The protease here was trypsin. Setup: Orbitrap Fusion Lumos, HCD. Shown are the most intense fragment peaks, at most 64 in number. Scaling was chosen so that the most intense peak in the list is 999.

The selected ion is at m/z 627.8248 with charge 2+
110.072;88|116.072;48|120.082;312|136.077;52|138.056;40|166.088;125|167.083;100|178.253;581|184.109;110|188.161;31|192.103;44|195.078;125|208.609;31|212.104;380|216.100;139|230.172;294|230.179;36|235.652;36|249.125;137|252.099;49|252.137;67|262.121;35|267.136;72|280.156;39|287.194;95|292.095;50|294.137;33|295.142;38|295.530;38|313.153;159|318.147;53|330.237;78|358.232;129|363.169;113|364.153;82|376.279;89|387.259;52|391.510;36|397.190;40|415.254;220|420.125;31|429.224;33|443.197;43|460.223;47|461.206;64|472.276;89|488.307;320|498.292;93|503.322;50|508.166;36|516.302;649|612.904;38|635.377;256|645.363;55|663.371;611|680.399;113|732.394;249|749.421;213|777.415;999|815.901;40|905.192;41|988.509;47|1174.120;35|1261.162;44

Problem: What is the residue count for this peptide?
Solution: It contains 10 residues.

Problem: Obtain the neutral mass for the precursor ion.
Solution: The expression (m/z − 1.00728) × 2 evaluates to 1253.635 Da.

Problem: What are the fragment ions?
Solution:
777.42,b6
516.30,b4
663.37,b5
212.10,internal-NP
488.31,a4
120.08,imm(F)
230.17,intact tag
635.38,a5
415.25,b3
749.42,a6
313.15,internal-PNT
216.10,internal-NT
249.13,y2-H2O
358.23,b2
166.09,y1
363.17,y3-H2O
184.11,internal-NP-CO
287.19,b1
498.29,b4-H2O
364.15,y3-NH3
330.24,a2
267.14,y2
461.21,y4-NH3
645.36,b5-H2O
387.26,a3
988.51,b8
460.22,y4-H2O
295.14,internal-PNT-H2O
262.12,internal-FN

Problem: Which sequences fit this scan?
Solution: {"(tmt)-GAGTFNPNTF": "confident, 99%"}

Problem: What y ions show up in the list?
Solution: y1 and y2.

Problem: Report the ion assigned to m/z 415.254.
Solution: What appears at m/z 415.254 is b3, namely the first 3 residues (GAG), charge 1+.

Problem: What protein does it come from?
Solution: Glycine--tRNA ligase alpha subunit (glyQ, B8FUJ1), residues 30 to 39.

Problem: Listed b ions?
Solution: b1, b2, b3, b4, b5, b6 and b8.